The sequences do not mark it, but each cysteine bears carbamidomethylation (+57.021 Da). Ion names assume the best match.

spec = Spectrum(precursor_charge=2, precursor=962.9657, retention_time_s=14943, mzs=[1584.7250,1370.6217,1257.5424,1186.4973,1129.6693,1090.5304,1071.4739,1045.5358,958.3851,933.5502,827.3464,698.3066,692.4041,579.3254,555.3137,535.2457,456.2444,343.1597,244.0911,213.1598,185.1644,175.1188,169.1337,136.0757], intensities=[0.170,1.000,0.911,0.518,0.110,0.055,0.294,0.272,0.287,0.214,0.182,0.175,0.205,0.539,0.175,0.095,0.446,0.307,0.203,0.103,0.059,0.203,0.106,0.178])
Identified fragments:
175.12 → y(1)
535.25 → y(5)
698.31 → y(6)
827.35 → y(7)
958.39 → y(8)
1071.47 → y(9)
1186.50 → y(10)
1257.54 → y(11)
1370.62 → y(12)
1584.73 → y(14)
213.16 → b(2)
456.24 → b(4)
555.31 → b(5)
185.16 → a(2)
244.09 → internal QD
343.16 → internal VQD
136.08 → imm(Y)
Plausible peptides:
1. LVQDVLADLMEYGTSDR (confidence 0.99)
Modified residues: none; Chemical formula: C82H133N21O30S; Calculated mass: 1923.9248 Da; Explained intensity: 78%; Cleavages seen: 12 of 16; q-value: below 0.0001; Source protein: DNA mismatch repair protein MutL (mutL, Q88DD1); Protein positions: 548-564; Taxon: Pseudomonas putida; Neutral mass: 1923.917 Da

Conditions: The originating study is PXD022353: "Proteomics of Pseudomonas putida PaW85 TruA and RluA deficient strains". In terms of species, the sample is from Pseudomonas putida KT2440. Sample conditions: strain: PaW85 (KT2440 isogenic); material: whole cells; genotype: rluA deletion; medium: M9 glucose + casamino acids; time: mid-log phase. The protein sample was treated with trypsin for digestion. Acquisition was done on LTQ Orbitrap XL.